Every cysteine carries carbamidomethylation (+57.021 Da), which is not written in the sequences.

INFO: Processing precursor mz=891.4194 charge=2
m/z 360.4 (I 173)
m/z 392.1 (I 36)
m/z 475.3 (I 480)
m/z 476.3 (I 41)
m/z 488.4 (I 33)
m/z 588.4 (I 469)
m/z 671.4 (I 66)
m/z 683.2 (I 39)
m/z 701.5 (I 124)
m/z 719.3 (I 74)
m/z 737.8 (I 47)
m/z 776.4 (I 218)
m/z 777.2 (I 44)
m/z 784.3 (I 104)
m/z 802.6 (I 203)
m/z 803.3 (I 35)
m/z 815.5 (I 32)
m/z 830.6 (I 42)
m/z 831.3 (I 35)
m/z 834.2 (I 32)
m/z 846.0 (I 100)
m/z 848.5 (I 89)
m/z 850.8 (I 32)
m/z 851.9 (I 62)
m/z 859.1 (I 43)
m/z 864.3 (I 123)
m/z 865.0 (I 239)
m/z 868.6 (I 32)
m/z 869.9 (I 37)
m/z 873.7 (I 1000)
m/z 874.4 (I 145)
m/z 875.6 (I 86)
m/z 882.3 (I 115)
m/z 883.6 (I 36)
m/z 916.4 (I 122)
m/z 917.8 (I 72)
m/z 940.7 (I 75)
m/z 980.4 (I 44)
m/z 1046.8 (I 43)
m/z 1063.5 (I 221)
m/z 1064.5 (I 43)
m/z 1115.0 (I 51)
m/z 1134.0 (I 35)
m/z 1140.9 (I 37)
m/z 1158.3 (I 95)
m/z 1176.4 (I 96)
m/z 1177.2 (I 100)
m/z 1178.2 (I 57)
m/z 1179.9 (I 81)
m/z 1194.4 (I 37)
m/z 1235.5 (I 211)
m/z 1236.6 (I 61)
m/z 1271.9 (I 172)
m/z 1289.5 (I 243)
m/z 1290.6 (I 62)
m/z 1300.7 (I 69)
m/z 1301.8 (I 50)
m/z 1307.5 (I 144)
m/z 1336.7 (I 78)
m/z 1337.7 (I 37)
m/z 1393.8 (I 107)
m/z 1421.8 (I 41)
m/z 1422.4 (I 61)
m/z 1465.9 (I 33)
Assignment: ETSAGTGDFNTLLDNAR - 99%
Elemental formula: C73H116N22O30
Theoretical neutral mass: 1780.8228 Da
Precursor mass error: +0.8 ppm
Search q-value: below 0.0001
Neutral mass: 1780.824 Da
Order not fixed by the main ion series: E1-T2, S3-A4, G7-D8, N15-R17
Matched peaks: 475.3 y4 | 588.4 y5 | 1063.5 b11-H2O or y9 | 776.4 y15 2+ | 1235.5 y11 | 802.6 y7 | 360.4 y3 | 1307.5 b13 | 701.5 y6 | 916.4 y8 | 882.3 parent-H2O 2+ | 1393.8 y13 | 848.5 b9-H2O | 1336.7 y12 | 719.3 b8 | 1236.6 y11 isotope | 980.4 b10 | 476.3 y4 isotope | 1194.4 b12 | 1337.7 y12 isotope

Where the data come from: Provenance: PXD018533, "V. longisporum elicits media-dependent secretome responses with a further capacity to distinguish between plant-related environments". Taxon: Verticillium longisporum. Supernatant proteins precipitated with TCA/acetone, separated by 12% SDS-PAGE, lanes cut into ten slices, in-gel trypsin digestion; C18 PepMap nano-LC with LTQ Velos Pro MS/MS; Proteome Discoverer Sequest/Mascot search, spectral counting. Sample details: strain: Vl43; material: culture supernatant (exoproteome); medium: simulated xylem medium; time: 4 days in test medium after 4 days pre-culture. Protein cleavage by trypsin. Mass spectrometer LTQ Orbitrap Velos, fragmentation CID. Fragment tolerance: 0.5 m/z.